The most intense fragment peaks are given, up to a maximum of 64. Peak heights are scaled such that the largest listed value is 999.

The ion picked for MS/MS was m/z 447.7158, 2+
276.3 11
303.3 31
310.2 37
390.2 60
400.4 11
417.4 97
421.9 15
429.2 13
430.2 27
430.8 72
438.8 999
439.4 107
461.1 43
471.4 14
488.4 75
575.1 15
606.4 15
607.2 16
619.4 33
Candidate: QFMANQR
Posterior probability: 98%
Modifications: none
Elemental formula: C37H59N13O11S
Calculated monoisotopic mass: 893.4178 Da
Error: -0.8 ppm
Share of listed intensity explained: 79%
Bonds covered: 4 of 6
Protein match: Large ribosomal subunit protein uL4 (rplD, Q8A477)
Residues: 39-45
Organism: Bacteroides thetaiotaomicron
Precursor neutral mass: 893.417 Da
Assigned peaks: 303.3 (y2), 310.2 (y5(2+)), 390.2 (b3-NH3), 417.4 (y3), 438.8 (precursor-H2O(2+)), 488.4 (y4), 619.4 (y5)

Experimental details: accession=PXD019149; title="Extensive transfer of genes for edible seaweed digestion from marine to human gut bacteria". The specimen is from Bacteroides thetaiotaomicron. Sample conditions: strain: 3731. Enzymatic digestion was performed using trypsin. Measured on LTQ Orbitrap Classic (CID). Fragments were measured at unit resolution, so match them within 0.5 m/z.